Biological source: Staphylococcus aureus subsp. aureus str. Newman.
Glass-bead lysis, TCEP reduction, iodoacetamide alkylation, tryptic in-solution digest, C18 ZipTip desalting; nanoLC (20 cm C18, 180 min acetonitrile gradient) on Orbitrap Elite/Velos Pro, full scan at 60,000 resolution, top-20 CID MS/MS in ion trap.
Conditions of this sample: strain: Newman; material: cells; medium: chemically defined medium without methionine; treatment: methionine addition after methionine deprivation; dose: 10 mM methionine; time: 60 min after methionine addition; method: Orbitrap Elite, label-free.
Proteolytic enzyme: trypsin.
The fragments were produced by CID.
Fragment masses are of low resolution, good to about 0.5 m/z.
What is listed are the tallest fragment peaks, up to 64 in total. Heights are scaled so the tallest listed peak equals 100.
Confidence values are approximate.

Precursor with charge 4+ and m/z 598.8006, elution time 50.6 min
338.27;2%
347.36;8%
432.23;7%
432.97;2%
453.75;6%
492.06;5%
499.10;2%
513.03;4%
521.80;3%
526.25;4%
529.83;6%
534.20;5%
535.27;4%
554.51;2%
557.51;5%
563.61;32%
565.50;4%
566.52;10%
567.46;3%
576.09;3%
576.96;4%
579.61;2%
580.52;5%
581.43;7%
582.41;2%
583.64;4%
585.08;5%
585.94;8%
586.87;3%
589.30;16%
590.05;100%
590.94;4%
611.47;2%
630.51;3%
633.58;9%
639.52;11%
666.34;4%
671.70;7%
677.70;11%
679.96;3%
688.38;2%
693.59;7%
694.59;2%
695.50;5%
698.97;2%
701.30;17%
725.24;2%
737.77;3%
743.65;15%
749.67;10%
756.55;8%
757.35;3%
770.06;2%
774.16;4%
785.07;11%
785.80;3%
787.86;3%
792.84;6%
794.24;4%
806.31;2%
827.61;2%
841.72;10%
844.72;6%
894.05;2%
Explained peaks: 347.36 is y6^2+, 563.61 is y15^3+, 677.70 is y18^3+, 589.30 is b5-NH3, 756.55 is b13-H2O^2+, 639.52 is y17^3+ or b17-H2O^3+, 749.67 is b20^3+ or y20-H2O^3+, 785.07 is b14-H2O^2+ or y14-H2O^2+, 841.72 is b15-H2O^2+ or b15-NH3^2+
Proposed peptide: QYANEVTLDHNEN[Deamidated]GIPHALKK
Estimated confidence: 80%
Other candidates: QYANEVTLDHN[Deamidated]ENGIPHALKK 5%
Taxon: Staphylococcus aureus
Observed mass: 2391.173 Da